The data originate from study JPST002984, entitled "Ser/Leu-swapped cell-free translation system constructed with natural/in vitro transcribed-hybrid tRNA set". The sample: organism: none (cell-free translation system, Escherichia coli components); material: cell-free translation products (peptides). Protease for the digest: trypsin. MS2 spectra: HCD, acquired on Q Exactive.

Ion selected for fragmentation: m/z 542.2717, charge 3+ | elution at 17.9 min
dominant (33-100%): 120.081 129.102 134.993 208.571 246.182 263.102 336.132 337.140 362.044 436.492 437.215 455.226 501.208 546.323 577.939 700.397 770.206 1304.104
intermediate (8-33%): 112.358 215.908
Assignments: y2 = 246.182, y5 = 546.323, b2 = 263.102, y1-H2O = 129.102, imm(F) = 120.081
Candidate peptides: {"FDFDRDSPVGKDVK": "55%", "anything else": "45%"}
Neutral mass: 1623.793 Da